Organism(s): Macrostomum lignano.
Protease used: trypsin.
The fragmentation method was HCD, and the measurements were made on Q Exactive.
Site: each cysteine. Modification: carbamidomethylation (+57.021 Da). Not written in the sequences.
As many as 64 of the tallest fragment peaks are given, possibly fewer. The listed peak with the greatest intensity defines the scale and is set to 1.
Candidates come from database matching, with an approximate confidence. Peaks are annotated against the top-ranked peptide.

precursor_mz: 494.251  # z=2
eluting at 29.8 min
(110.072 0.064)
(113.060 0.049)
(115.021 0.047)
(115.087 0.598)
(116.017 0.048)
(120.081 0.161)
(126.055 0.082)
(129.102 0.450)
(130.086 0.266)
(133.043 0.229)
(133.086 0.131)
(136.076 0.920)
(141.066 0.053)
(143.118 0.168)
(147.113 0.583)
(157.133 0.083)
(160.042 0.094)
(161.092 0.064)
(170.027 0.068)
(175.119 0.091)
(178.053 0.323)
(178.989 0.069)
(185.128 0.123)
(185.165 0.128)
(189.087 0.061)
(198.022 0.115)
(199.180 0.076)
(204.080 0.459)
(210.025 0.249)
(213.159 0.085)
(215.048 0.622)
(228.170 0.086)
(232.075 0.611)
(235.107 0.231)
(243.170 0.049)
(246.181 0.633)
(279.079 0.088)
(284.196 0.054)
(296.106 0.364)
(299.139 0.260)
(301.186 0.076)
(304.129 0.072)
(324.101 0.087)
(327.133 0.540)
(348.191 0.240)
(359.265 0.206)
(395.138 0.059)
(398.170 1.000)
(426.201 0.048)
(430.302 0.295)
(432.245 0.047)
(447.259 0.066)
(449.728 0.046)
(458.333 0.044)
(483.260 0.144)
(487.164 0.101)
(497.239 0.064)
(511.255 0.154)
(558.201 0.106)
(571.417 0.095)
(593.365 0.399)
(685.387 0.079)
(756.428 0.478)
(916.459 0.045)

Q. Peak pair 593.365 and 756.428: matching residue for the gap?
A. That is a gap of 163.063, so it matches tyrosine (Y) (residue mass 163.063).

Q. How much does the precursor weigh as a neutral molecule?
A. In daltons, 986.487, from (m/z − 1.00728) × 2.

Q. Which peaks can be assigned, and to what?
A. 147.113 [y1 +K] | 246.181 [y2 +V] | 359.265 [y3 +I] | 430.302 [y4 +A] | 593.365 [y5 +Y] | 756.428 [y6 +Y] | 916.459 [y7 +C] | 232.075 [b2 +AC] | 395.138 [b3 +Y] | 558.201 [b4 +Y] | 129.102 [y1-H2O] | 130.086 [y1-NH3] | 228.170 [y2-H2O] | 204.080 [a2] | 284.196 [int. AIV] | 348.191 [int. YAI] | 398.170 [int. YYA] | 447.259 [int. YAIV] | 487.164 [int. CYY] | 511.255 [int. YYAI] | 133.043 [immonium C(cam)] | 136.076 [immonium Y]

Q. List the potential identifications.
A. ACYYAIVK
Chance of being right: 0.99
Lower-ranked matches: none in contention

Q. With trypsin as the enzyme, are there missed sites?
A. None.

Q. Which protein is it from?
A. Saposin B-type domain-containing protein (A0A1I8GAE8), residues 174 to 181; number of other genes with the same peptide: 1.

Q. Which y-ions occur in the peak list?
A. y1, y2, y3, y4, y5, y6 and y7.

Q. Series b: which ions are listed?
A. b2, b3 and b4.